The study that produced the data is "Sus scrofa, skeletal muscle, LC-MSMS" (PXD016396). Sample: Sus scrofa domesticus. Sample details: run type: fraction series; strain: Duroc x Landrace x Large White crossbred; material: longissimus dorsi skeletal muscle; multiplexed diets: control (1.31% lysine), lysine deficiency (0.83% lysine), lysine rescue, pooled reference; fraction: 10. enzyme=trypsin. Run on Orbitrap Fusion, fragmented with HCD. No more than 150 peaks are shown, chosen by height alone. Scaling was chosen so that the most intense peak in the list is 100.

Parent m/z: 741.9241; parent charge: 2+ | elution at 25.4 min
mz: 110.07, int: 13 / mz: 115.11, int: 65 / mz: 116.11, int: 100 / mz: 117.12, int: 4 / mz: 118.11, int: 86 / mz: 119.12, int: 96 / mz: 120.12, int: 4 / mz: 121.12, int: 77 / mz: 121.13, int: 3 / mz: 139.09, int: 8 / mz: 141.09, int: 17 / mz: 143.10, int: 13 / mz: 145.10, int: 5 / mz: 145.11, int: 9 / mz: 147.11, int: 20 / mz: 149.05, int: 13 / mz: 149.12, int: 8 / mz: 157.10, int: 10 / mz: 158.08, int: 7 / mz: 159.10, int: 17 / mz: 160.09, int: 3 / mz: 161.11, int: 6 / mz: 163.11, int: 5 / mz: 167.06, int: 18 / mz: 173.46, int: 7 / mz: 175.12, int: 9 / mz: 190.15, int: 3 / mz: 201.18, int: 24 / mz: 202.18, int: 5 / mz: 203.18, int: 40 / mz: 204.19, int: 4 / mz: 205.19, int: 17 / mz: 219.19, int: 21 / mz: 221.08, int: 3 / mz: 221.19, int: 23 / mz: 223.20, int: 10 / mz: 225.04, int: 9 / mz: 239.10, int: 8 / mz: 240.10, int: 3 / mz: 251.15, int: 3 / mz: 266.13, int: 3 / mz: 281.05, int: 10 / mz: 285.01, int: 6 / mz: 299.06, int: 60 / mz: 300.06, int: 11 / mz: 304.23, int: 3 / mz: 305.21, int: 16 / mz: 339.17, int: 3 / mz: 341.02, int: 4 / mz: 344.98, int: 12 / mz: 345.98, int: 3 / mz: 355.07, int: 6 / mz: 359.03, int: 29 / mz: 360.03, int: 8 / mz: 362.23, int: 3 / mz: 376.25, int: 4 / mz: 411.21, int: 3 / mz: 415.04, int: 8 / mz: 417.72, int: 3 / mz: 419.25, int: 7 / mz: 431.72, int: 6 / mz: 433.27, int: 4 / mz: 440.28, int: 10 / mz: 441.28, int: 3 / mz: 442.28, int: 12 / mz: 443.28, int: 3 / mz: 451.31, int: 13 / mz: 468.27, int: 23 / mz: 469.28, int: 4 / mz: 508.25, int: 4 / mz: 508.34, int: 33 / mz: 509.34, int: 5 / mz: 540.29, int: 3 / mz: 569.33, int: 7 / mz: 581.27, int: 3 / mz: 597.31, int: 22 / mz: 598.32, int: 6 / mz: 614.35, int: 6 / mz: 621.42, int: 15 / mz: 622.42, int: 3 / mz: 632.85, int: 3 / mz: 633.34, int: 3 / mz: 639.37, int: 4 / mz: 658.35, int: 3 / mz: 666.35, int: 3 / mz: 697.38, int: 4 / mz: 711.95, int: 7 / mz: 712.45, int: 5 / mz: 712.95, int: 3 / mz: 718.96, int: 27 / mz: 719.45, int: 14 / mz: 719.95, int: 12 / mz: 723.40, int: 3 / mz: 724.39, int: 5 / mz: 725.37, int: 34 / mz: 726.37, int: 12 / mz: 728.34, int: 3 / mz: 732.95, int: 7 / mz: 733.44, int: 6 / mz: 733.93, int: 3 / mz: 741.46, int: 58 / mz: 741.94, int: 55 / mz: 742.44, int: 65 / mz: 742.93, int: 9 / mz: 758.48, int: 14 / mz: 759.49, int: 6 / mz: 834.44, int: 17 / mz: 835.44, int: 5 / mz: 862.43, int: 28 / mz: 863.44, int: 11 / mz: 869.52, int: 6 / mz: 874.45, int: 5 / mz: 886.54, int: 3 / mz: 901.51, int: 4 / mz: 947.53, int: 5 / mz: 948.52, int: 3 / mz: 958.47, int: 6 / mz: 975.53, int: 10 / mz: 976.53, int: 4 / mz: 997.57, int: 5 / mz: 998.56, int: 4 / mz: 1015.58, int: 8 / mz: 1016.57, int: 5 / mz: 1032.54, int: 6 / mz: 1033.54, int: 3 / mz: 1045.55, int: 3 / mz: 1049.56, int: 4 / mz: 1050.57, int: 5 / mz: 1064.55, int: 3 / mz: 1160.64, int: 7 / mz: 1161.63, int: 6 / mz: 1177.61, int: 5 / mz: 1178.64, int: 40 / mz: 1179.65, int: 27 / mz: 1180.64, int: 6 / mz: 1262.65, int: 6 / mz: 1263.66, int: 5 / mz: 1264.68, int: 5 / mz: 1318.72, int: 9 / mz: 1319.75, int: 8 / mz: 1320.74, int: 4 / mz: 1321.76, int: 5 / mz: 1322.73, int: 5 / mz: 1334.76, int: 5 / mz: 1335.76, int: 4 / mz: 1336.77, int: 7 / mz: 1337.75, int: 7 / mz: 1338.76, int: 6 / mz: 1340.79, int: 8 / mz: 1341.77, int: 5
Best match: (+304.21)-YEQHLGK(+304.21) (secure)
Modifications: an iTRAQ 8-plex tag on the N-terminus and an iTRAQ 8-plex tag on K7
Elemental formula: C53[13C]14H107N17[15N]2O18
Calculated monoisotopic mass: 1481.8452 Da
Explained intensity: 40%
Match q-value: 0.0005
Measured neutral mass: 1481.834 Da
Termini: one end was not made by the enzyme
Residues whose order the peaks leave open: none
Peak assignments:
* 110.07 = H immonium
* 115.11 = tag reporter
* 116.11 = tag reporter
* 117.12 = tag reporter
* 118.11 = tag reporter
* 119.12 = tag reporter
* 120.12 = tag reporter
* 121.12 = tag reporter
* 431.72 = b4++
* 440.28 = a1
* 441.28 = a1 M+1
* 451.31 = y1
* 468.27 = b1
* 508.25 = b6-NH3++
* 508.34 = y2
* 509.34 = y2 M+1
* 569.33 = a2
* 597.31 = b2
* 598.32 = b2 M+1
* 621.42 = y3
* 622.42 = y3 M+1
* 697.38 = a3
* 725.37 = b3
* 758.48 = y4
* 834.44 = a4
* 835.44 = a4 M+1
* 862.43 = b4
* 863.44 = b4 M+1
* 869.52 = y5-NH3
* 886.54 = y5
* 975.53 = b5
* 976.53 = b5 M+1
* 997.57 = y6-H2O
* 998.56 = y6-NH3
* 1015.58 = y6
* 1032.54 = b6
* 1033.54 = b6 M+1